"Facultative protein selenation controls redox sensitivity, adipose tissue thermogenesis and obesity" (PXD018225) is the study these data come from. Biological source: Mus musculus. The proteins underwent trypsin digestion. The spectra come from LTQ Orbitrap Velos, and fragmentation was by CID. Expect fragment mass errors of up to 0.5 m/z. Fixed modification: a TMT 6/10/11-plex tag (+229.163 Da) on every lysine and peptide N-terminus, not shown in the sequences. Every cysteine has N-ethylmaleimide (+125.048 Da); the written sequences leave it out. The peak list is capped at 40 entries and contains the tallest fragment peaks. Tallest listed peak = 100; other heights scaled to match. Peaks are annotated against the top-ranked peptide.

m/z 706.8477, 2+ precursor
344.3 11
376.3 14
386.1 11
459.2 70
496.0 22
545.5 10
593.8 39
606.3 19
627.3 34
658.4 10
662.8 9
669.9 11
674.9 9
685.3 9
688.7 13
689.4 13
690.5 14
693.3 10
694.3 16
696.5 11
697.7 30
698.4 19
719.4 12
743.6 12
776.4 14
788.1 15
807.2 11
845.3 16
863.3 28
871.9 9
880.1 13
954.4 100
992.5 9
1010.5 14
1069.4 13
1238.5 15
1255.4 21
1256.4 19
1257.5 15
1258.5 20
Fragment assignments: 694.3 is y5, 954.4 is y7, 1069.4 is y8, 344.3 is b1, 459.2 is b2, 606.3 is b3, 719.4 is b4, 776.4 is b5, 863.3 is b6, 1010.5 is b7, 1238.5 is b8, 386.1 is y2-17, 845.3 is b6-18, 992.5 is b7-18, 697.7 is precursor-18(2+)
Top candidate: NDFLGSFCR
Match confidence: very strong, 99%
Mods: only the fixed ones
Molecular formula: C60[13C]4H94N15[15N]O18S
Explained intensity: 50%
Cleavages seen: 8 of 8
Protein's organism: Mus musculus
Observed mass: 1411.681 Da
Order taken from the database: none